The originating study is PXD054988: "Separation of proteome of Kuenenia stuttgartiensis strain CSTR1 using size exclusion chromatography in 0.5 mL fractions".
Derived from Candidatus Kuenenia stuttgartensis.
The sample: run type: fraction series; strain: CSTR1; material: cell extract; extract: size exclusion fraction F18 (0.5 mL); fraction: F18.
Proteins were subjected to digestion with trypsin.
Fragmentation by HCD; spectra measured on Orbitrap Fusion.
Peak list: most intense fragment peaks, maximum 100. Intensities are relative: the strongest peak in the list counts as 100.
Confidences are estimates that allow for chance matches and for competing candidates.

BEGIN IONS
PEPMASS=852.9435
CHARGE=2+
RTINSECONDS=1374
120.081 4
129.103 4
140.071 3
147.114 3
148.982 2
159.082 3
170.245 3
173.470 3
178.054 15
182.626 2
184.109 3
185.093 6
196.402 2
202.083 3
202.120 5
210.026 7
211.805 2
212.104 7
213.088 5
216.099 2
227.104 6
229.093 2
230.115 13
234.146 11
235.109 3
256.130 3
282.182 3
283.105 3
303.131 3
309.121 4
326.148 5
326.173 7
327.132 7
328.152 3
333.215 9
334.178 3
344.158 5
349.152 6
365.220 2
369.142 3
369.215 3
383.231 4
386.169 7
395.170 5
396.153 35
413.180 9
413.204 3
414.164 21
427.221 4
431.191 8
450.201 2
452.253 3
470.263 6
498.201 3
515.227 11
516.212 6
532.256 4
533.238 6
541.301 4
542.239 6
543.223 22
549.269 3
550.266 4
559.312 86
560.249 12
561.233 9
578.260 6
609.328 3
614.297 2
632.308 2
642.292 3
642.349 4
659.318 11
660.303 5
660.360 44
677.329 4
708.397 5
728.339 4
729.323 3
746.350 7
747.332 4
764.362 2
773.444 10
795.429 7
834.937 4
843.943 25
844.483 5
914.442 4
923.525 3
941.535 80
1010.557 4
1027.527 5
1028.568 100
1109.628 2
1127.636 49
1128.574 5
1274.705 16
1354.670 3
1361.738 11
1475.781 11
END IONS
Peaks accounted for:
mz,ion
120.081,F immonium
129.103,y1-H2O
147.114,y1
185.093,int(SP)
202.083,int(NS)
202.120,a2
212.104,b2-H2O
213.088,b2-NH3
216.099,int(TN)
227.104,int(PE)
230.115,b2
234.146,y2
235.109,int(SF)
256.130,int(SPA)
282.182,int(PAI)
303.131,int(TNS)
326.148,b3-H2O
326.173,int(PEV)
327.132,b3-NH3
328.152,int(TPE)
333.215,y3
334.178,int(SFV)
344.158,b3
349.152,int(NSF)
369.215,int(SPAI)
383.231,int(PAIT)
413.180,b4-H2O
413.204,int(PEVS)
414.164,b4-NH3
427.221,int(TPEV)
431.191,b4
450.201,int(TNSF)
541.301,y5-H2O
550.266,a5
559.312,y5
560.249,b5-H2O
561.233,b5-NH3
578.260,b5
609.328,int(PAITPE)
642.349,y6-H2O
659.318,b6-H2O
660.303,b6-NH3
660.360,y6
677.329,b6
746.350,b7-H2O
747.332,b7-NH3
764.362,b7
773.444,y7
843.943,p-H2O++
844.483,y8
914.442,b9-H2O
923.525,y9-H2O
941.535,y9
1010.557,y10-H2O
1027.527,b10-H2O
1028.568,y10
1109.628,y11-H2O
1127.636,y11
1128.574,b11-H2O
1274.705,y12
1354.670,b13-H2O
1361.738,y13
1475.781,y14
Putative peptide: QTNSFVSPAITPEVSK (confidence 99%)
Modifications: none | Chemical formula: C75H121N19O26 | Calculated monoisotopic mass: 1703.8730 Da | Precursor mass error: -0.3 ppm | Matched intensity: 78% | Bonds covered: 13 of 15 | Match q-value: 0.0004 | Neutral mass: 1703.872 Da